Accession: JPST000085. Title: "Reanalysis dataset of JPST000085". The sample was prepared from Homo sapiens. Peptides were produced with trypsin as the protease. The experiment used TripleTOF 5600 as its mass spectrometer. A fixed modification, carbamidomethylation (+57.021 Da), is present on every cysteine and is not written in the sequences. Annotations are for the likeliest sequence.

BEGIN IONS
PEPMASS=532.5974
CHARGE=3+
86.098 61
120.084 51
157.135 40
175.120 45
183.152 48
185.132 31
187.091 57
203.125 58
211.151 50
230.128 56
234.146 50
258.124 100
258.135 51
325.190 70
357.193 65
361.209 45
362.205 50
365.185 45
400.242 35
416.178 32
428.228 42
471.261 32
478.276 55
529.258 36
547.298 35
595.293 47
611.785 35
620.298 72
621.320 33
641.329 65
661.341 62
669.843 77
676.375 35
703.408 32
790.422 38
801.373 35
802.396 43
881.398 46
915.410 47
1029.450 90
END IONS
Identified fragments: L/I immonium (86.098), a2+ (230.128), y2+ (234.146), b2+ (258.124), int. PIN (325.190), b3+ (357.193), y3+ (365.185), y4+ (478.276), y10-NH3++ (611.785), y10++ (620.298), y5+ (641.329), y6+ (801.373), y7+ (915.410), y8+ (1029.450)
Ranked matches:
* AWVPINNCYLMSK: 99%
PTMs: only the fixed ones
Theoretical neutral mass: 1594.7636 Da
Precursor mass error: +4.2 ppm
Intensity explained: 42%
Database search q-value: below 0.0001
From protein: MYND-type zinc finger-containing chromatin reader ZMYND8 (ZMYND8, Q9ULU4)
Protein positions: 314-326
Species: Homo sapiens
Residues whose order the peaks leave open: A1-W2, P4-I5, S12-K13